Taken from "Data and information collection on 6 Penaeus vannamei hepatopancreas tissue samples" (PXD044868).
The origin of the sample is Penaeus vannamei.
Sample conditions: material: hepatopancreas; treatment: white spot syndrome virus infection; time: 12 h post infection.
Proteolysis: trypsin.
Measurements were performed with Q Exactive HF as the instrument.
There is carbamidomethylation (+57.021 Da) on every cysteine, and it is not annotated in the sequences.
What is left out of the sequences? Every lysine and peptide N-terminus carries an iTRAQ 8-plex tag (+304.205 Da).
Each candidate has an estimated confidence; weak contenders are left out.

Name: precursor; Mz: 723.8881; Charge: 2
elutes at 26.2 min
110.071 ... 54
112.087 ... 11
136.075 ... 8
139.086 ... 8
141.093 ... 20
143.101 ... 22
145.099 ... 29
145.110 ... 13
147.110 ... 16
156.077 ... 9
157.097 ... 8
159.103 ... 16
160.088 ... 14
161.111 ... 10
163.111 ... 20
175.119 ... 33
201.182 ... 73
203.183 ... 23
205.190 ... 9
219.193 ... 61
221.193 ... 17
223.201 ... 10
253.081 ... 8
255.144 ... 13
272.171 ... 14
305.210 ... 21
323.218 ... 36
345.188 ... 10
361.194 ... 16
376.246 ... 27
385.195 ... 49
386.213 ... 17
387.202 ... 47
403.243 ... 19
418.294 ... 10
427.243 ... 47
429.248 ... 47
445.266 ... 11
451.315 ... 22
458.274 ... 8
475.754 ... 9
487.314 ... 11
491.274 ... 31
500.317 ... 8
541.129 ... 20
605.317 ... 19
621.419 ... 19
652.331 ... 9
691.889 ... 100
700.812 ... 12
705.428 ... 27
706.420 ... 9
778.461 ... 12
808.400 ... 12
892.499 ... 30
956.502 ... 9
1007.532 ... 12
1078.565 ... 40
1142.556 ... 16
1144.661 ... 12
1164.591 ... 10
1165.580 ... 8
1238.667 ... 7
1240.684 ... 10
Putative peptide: ADNPM[Oxidation]VQVPR (90%)
PTMs: oxidation on M5; Formula: C54[13C]7H103N18[15N]O19S; Calculated mass: 1445.7604 Da; Error: +0.9 ppm; Backbone bonds with an ion: 5 of 9; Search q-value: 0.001; Protein: Translocation protein SEC63-like (C7M84_007788, A0A423TB76); Protein positions: 733-742; Precursor neutral mass: 1445.762 Da; Order taken from the database: P4-V8
Peak assignments: {"112.087": "imm(R-NH3)", "175.119": "y1", "255.144": "y2-NH3", "272.171": "y2", "305.210": "cleaved tag", "376.246": "b1", "491.274": "b2", "605.317": "b3", "691.889": "prec-CH4SO++", "892.499": "y8-CH4SO", "956.502": "y8"}